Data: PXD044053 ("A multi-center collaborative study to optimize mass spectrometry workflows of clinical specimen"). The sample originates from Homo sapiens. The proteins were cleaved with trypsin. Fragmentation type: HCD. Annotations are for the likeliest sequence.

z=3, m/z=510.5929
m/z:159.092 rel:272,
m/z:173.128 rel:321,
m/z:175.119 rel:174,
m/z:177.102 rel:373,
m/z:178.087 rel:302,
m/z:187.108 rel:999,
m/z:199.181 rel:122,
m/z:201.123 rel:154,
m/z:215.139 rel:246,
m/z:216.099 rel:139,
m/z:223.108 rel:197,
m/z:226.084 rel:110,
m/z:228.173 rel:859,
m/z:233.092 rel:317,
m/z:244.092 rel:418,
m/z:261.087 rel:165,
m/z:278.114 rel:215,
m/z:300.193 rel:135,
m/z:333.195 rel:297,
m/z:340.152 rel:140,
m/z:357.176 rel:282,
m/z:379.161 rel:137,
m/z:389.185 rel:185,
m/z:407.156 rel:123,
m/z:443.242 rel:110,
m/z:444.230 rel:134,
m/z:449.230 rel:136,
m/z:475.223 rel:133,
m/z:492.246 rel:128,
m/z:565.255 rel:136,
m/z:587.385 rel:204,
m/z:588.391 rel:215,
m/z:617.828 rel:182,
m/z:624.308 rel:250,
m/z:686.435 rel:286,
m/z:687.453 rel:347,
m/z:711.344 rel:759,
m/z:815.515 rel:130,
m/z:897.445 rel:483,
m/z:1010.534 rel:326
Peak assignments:
333.195	y2 +WK
624.308	y4 +YQ
711.344	y5 +S
897.445	y6 +K(cm)
449.230	y6++
1010.534	y7 +L
278.114	b2 +YN
407.156	b3 +E
443.242	y3-H2O
444.230	y3-NH3
617.828	y9-H2O++
261.087	b2-NH3
379.161	a3
357.176	internal-NEL
159.092	imm(W)
Suggested sequence: YNELLK(cm)SYQWK (likely)